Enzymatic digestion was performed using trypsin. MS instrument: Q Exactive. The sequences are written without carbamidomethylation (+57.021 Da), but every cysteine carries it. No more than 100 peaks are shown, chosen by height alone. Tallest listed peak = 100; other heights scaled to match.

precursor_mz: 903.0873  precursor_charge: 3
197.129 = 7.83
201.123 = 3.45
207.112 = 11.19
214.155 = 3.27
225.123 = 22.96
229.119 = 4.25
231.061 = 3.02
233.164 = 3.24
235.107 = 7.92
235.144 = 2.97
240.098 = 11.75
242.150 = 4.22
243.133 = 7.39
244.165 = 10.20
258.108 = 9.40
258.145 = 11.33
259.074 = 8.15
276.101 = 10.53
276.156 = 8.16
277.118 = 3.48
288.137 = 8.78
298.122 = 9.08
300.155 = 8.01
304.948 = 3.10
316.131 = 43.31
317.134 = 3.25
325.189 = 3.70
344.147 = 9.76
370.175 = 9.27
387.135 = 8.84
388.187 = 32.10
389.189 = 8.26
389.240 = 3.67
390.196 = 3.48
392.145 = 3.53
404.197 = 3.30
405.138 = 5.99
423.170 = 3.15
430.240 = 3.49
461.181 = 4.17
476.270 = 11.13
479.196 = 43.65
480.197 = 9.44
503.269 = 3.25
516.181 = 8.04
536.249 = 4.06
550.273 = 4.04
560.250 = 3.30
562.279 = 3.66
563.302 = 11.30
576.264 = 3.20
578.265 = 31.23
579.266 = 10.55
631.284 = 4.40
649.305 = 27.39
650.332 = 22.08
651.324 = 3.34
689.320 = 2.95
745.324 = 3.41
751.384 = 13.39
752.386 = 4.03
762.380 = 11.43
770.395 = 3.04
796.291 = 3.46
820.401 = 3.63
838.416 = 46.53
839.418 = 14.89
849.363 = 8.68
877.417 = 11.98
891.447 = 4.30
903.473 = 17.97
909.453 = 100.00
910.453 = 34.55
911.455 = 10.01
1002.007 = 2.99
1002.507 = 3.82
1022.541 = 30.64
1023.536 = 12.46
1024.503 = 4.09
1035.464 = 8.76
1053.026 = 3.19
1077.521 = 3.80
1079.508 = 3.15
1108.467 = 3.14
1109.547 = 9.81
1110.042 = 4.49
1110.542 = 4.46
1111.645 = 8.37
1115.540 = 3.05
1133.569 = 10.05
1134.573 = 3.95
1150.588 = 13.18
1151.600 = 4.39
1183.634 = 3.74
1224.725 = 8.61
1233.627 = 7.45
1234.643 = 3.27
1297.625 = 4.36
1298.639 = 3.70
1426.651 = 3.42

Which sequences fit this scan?
(ac)-LCYVALDFEQEM(ox)QIASTSSSLEK
Conf.: 0.90

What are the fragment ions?
276.156 is y2 +EK, 389.240 is y3 +L, 476.270 is y4 +S, 563.302 is y5 +S, 650.332 is y6 +S, 751.384 is y7 +T, 838.416 is y8 +S, 909.453 is y9 +A, 1022.541 is y10 +I, 1150.588 is y11 +Q, 1297.625 is y12 +M(ox), 1426.651 is y13 +E, 316.131 is b2 +(ac)-LC, 479.196 is b3 +Y, 578.265 is b4 +V, 649.305 is b5 +A, 762.380 is b6 +L, 877.417 is b7 +D, 258.145 is y2-H2O, 820.401 is y8-H2O, 891.447 is y9-H2O, 503.269 is y10-NH3^2, 1133.569 is y11-NH3, 1233.627 is y12-CH4SO, 298.122 is b2-H2O, 461.181 is b3-H2O, 560.250 is b4-H2O, 631.284 is b5-H2O, 288.137 is a2, 550.273 is a4, 201.123 is int SL, 214.155 is int QI-CO, 225.123 is int LE-H2O, 229.119 is int LD, 240.098 is int EQ-H2O, 242.150 is int QI, 243.133 is int LE, 258.108 is int EQ, 276.101 is int M(ox)Q, 277.118 is int FE, 300.155 is int ALD, 392.145 is int DFE, 423.170 is int CYV, 317.134 is b2 13C, 480.197 is b3 13C, 579.266 is b4 13C, 752.386 is y7 13C, 839.418 is y8 13C, 910.453 is y9 13C, 911.455 is y9 13C2, 1023.536 is y10 13C, 1134.573 is y11-NH3 13C, 1151.600 is y11 13C, 1298.639 is y12 13C